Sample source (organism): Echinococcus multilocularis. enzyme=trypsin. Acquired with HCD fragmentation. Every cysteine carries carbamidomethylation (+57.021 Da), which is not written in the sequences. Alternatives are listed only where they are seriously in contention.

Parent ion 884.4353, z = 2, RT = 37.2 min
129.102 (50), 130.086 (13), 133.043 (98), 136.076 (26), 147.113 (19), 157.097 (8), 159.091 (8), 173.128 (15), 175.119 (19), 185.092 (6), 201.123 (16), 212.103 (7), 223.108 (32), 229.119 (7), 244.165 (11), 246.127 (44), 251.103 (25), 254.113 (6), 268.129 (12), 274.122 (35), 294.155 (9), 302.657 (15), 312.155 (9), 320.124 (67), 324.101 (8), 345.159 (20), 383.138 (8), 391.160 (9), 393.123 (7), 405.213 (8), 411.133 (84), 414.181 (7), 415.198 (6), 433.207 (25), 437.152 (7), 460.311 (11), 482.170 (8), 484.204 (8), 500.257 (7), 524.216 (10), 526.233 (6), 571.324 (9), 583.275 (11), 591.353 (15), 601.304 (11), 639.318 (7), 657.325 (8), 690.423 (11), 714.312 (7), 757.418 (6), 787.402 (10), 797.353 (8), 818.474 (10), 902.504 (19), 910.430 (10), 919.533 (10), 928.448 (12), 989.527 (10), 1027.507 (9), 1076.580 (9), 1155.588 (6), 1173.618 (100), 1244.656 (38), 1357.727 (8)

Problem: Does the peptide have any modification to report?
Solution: Nope.

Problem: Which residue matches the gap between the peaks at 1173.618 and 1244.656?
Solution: The spacing of 71.038 matches alanine (A), whose residue mass is 71.037.

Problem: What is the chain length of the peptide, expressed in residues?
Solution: Peptide length = 16 residues.

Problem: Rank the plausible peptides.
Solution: SYCIAPSSPDVMTLVK
How sure: near certain

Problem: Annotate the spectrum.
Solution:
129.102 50 y1-18
130.086 13 y1-17
133.043 98 imm C(cam)
136.076 26 imm Y
147.113 19 y1
157.097 8 none
159.091 8 none
173.128 15 none
175.119 19 none
185.092 6 none
201.123 16 none
212.103 7 none
223.108 32 a2
229.119 7 none
244.165 11 none
246.127 44 none
251.103 25 b2
254.113 6 none
268.129 12 none
274.122 35 none
294.155 9 none
302.657 15 none
312.155 9 int PDV
320.124 67 none
324.101 8 none
345.159 20 int CIA
383.138 8 a3
391.160 9 none
393.123 7 b3-18
405.213 8 none
411.133 84 b3
414.181 7 none
415.198 6 none
433.207 25 none
437.152 7 none
460.311 11 y4
482.170 8 none
484.204 8 int PSSPD
500.257 7 none
524.216 10 b4
526.233 6 none
571.324 9 none
583.275 11 int PSSPDV
591.353 15 y5
601.304 11 none
639.318 7 none
657.325 8 int PDVMTL
690.423 11 y6
714.312 7 none
757.418 6 none
787.402 10 none
797.353 8 none
818.474 10 none
902.504 19 y8
910.430 10 none
919.533 10 none
928.448 12 none
989.527 10 y9
1027.507 9 none
1076.580 9 none
1155.588 6 none
1173.618 100 y11
1244.656 38 y12
1357.727 8 y13

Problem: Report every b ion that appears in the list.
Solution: b2, b3 and b4.

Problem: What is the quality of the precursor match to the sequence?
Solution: Using the theoretical m/z of 884.4364, one obtains an error of -1.3 ppm.